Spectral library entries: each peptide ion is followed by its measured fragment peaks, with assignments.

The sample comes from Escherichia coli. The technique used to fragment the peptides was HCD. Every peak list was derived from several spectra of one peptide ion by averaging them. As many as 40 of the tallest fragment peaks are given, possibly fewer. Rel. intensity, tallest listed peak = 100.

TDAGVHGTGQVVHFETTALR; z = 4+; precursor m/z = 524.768
<peaks>
1. 145.097 ... 12
2. 147.113 ... 14
3. 171.077 ... 42
4. 171.113 ... 17
5. 175.119 ... 36 y1
6. 185.165 ... 27
7. 186.088 ... 12 internal GQ
8. 189.087 ... 29 a2
9. 193.098 ... 13
10. 199.181 ... 24
11. 200.139 ... 16
12. 201.124 ... 15
13. 217.082 ... 34 b2
14. 229.118 ... 12
15. 244.093 ... 15 internal DAG
16. 276.169 ... 12
17. 296.169 ... 14
18. 487.757 ... 35 y8^2
19. 521.311 ... 15
20. 521.563 ... 13
21. 551.622 ... 39 y15^3
22. 553.014 ... 20
23. 561.339 ... 21 y5
24. 565.279 ... 20
25. 627.331 ... 27 y18^3
26. 665.673 ... 18 y19^3
27. 690.380 ... 42 y6
28. 694.347 ... 18
29. 694.744 ... 15
30. 708.348 ... 15
31. 758.400 ... 36 y14^2
32. 807.419 ... 17
33. 821.453 ... 13
34. 823.385 ... 47
35. 826.930 ... 21 y15^2
36. 837.446 ... 100 y7
37. 847.415 ... 19
38. 906.482 ... 13
39. 974.504 ... 54 y8
40. 1073.576 ... 18 y9
</peaks>
Probability correct: 99%